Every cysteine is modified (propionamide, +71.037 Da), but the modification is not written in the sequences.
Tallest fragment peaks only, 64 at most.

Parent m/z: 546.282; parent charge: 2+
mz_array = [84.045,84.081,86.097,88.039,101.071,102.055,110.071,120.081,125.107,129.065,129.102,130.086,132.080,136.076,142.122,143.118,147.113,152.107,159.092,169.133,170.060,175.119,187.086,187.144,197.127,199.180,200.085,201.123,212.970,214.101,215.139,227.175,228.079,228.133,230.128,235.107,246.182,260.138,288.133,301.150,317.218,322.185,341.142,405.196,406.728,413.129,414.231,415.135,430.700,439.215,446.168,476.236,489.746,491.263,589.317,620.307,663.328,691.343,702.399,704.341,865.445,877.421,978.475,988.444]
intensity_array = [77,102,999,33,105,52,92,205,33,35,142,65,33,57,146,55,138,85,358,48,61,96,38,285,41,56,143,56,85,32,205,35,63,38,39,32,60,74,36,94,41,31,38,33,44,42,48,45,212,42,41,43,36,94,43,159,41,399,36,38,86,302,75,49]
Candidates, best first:
- LTWAECAVK (99%)
Mods: only the fixed ones | Chemical formula: C49H78N12O14S | Theoretical neutral mass: 1090.5481 Da | Share of listed intensity explained: 62% | Species: Bos taurus | Order not fixed by the main ion series: none
Peak annotations: L/I immonium at 86.097, y6 at 691.343, W immonium at 159.092, y7 at 877.421, a2 at 187.144, y7-NH3 2+ at 430.700, b2 at 215.139, y5 at 620.307, y1-H2O at 129.102, y1 at 147.113, K-NH3 immonium at 84.081, y4 at 491.263, E-H2O immonium at 84.045, y8 at 978.475, int TW-CO at 260.138, y1-NH3 at 130.086, y2 at 246.182, E immonium at 102.055, y7 2+ at 439.215, int AECA at 446.168, y3 at 317.218, b2-H2O at 197.127, int TW at 288.133

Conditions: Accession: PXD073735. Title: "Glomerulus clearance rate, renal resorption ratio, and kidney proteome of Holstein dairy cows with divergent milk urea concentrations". The sample was taken from Bos taurus. Enzyme: trypsin. Spectra from Q Exactive HF.